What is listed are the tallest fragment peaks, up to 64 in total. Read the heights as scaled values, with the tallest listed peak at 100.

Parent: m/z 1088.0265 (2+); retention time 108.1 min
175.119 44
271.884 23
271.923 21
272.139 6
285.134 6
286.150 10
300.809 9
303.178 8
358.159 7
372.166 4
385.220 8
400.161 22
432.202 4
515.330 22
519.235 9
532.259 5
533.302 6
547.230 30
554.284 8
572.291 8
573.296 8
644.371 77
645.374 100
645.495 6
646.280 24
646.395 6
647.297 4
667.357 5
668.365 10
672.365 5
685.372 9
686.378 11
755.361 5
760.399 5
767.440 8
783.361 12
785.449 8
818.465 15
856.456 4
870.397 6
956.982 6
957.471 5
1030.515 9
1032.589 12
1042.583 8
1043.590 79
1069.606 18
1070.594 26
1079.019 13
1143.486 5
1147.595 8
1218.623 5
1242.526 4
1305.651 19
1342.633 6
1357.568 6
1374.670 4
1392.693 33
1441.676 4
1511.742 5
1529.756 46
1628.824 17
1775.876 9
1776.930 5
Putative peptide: N[Deamidated]FHFVHSSADVDSVVSGTLR (secure)
Elemental formula: C95H143N27O32
Error: -0.4 ppm
Neutral mass: 2174.038 Da
Stretches of unproven order: V11-D12, S13-V15, S16-L19
Explained peaks:
175.119  y1+
372.166  a3+
400.161  b3+
432.202  internal FHF
519.235  a4+
533.302  y5+
547.230  b4+
755.361  a6+
783.361  b6+
818.465  y8+
870.397  b7+
956.982  y18++
1030.515  y19++
1079.019  p-H2O++
1143.486  b10+
1147.595  y11+
1218.623  y12+
1305.651  y13+
1357.568  b12+
1374.670  y14-H2O+
1392.693  y14+
1511.742  y15-H2O+
1529.756  y15+
1628.824  y16+
1775.876  y17+

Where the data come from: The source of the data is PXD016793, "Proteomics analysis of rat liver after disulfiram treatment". Sample origin: Rattus norvegicus. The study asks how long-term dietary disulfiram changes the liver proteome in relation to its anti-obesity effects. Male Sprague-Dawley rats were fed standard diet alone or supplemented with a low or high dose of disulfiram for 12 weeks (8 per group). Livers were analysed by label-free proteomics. Sample conditions: strain: Sprague-Dawley; material: liver; treatment: none (standard diet alone); dose: 0 mg/kg body weight; medium: standard diet; time: 12 weeks. Peptides were produced with trypsin as the protease. Spectra were acquired by HCD fragmentation; the instrument was Q Exactive.